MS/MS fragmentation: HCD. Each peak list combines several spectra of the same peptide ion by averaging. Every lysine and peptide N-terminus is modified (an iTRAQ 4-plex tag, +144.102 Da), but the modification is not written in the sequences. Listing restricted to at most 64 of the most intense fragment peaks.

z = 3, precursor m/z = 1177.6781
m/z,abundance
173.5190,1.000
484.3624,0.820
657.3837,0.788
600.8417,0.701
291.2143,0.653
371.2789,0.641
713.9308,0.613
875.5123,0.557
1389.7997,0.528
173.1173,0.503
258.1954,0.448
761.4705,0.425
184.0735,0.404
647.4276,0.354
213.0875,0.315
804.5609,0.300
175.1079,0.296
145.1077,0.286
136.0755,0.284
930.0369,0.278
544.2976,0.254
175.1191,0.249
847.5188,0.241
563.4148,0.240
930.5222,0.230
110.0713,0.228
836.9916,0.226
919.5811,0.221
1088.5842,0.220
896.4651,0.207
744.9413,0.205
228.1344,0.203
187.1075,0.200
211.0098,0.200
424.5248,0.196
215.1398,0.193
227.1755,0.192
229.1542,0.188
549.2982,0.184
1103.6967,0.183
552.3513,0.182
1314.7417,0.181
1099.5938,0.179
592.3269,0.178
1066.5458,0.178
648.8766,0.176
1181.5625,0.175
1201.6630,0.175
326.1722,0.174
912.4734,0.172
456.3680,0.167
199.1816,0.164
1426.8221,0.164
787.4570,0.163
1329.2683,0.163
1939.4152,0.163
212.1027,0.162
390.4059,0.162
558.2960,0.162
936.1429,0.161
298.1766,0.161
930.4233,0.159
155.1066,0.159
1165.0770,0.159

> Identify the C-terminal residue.
Lysine, written K.

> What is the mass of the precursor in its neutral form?
3530.012 Da. Working: subtract the proton mass 1.00728 from the m/z, then multiply by 3.

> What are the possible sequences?
  LILYNNPDLILFVGEALVGNDAIDQLKK: confident

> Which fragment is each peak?
484.3624 is b3, 291.2143 is y1, 371.2789 is b2, 875.5123 is b6, 1389.7997 is y10, 258.1954 is b1, 761.4705 is b5, 647.4276 is b4, 213.0875 is internal-PD, 804.5609 is y4, 145.1077 is intact tag, 136.0755 is Y immonium, 930.0369 is y15++, 847.5188 is a6, 563.4148 is y2, 836.9916 is y13++, 919.5811 is y5, 744.9413 is y11++, 227.1755 is internal-IL, 1103.6967 is y7, 552.3513 is y7++, 1314.7417 is y9-H2O, 326.1722 is internal-PDL, 456.3680 is a3, 199.1816 is internal-IL-CO, 1426.8221 is b11, 212.1027 is internal-NP

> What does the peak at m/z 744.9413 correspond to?
Peak at m/z 744.9413, assigned y11++: the last 11 residues (VGNDAIDQLKK), charge 2+.